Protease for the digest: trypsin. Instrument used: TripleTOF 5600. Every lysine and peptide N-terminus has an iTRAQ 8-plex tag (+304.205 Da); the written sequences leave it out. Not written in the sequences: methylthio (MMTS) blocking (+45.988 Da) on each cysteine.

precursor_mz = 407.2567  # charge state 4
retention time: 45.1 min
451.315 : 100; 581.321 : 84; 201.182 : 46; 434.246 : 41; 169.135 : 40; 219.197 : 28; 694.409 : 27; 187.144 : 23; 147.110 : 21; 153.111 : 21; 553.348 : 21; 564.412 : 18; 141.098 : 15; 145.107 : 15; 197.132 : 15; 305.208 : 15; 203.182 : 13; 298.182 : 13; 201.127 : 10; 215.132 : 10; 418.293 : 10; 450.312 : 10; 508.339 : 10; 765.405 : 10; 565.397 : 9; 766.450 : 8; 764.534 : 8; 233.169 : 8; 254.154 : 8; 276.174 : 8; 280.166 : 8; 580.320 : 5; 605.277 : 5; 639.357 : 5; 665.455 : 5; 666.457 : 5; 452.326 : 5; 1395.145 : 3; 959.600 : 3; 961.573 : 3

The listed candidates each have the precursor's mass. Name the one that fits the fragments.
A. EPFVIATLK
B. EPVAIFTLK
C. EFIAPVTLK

C, peptide EFIAPVTLK. b and y ions matched to peaks: 4 for A, 4 for B and 7 for C.

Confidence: near certain, 99%
Matched peaks:
y1: 451.315
y2: 564.412
b2: 581.321
y3: 665.455
b3: 694.409
y4: 764.534
b6: 961.573